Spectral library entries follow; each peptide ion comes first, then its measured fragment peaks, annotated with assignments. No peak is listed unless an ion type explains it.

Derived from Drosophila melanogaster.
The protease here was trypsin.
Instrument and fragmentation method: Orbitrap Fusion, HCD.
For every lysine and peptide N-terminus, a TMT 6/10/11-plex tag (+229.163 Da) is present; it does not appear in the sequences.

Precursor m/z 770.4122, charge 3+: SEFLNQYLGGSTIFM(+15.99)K
```text
376.275  100 (y(1))
593.313  90 (b(3))
948.499  87 (b(6))
606.381  75 (y(3)-CH4SO)
706.397  75 (b(4))
230.170  73 (whole tag)
136.076  72 (Imm-Y)
459.313  69 (y(2)-CH4SO)
120.081  57 (Imm-F)
820.441  51 (b(5))
670.379  47 (y(3))
523.311  41 (y(2))
1021.588  33 (y(8)-CH4SO)
446.245  29 (b(2))
1111.562  26 (b(7))
719.465  19 (y(4)-CH4SO)
920.505  15 (a(6))
1085.585  14 (y(8))
820.509  13 (y(5)-CH4SO)
243.109  12 (int. NQ)
783.464  11 (y(4))
565.318  10 (a(3))
1134.672  10 (y(9)-CH4SO)
228.134  10 (int. LN)
1083.567  9 (a(7))
187.144  9 (int. TI-CO)
678.402  8 (a(4))
335.693  7 (y(3)^2)
964.568  7 (y(7)-CH4SO)
215.139  7 (int. TI)
317.202  6 (b(1))
```
Certainty: 0.99

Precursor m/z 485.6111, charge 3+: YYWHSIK
```text
556.298  100 (b(2))
576.393  96 (y(3))
393.234  69 (b(1))
376.276  67 (y(1))
230.170  48 (whole tag)
489.360  41 (y(2))
159.092  37 (Imm-W)
742.378  35 (b(3))
714.383  27 (a(3))
528.303  27 (a(2))
365.239  17 (a(1))
713.452  12 (y(4))
348.224  10 (y(4)-H2O^2)
136.076  9 (Imm-Y)
479.609  9 (precursor-H2O^3)
474.733  7 (b(5)-H2O^2)
695.442  7 (y(4)-H2O)
225.099  6 (int. HS)
357.229  6 (y(4)^2)
440.222  6 (b(4)^2)
483.738  6 (b(5)^2)
558.382  6 (y(3)-H2O)
324.146  3 (int. WH)
296.151  2 (int. WH-CO)
879.437  2 (b(4))
359.249  2 (y(1)-NH3)
```
Certainty: 0.99

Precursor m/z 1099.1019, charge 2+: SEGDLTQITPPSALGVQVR
```text
618.293  100 (b(4))
1023.594  94 (y(10))
960.483  56 (b(7))
230.170  43 (whole tag)
1124.641  34 (y(11))
1073.566  28 (b(8))
731.377  27 (b(5))
832.424  25 (b(6))
1174.614  25 (b(9))
1006.567  22 (y(10)-NH3)
446.244  21 (b(2))
1237.725  17 (y(12))
1579.915  17 (y(15))
175.119  17 (y(1))
1466.831  15 (y(14))
942.473  13 (b(7)-H2O)
317.202  13 (b(1))
1365.783  12 (y(13))
932.488  12 (y(18)-NH3^2)
926.542  12 (y(9))
814.414  10 (b(6)-H2O)
1156.603  10 (b(9)-H2O)
418.250  9 (a(2))
558.335  9 (y(5))
466.266  8 (int. PPSAL)
289.207  7 (a(1))
671.419  7 (y(6))
353.181  7 (int. PPSA)
1090.099  7 (precursor-H2O^2)
523.287  6 (int. PPSALG)
1045.572  6 (a(8))
503.266  6 (b(3))
804.430  6 (a(6))
742.457  6 (y(7))
1751.962  6 (y(17))
703.382  5 (a(5))
402.245  5 (y(3))
282.145  4 (int. PPS)
158.092  4 (y(1)-NH3)
829.489  4 (y(8))
1005.584  4 (y(10)-H2O)
1348.758  4 (y(13)-NH3)
1055.557  4 (b(8)-H2O)
1146.620  3 (a(9))
600.283  3 (b(4)-H2O)
```
Certainty: 0.99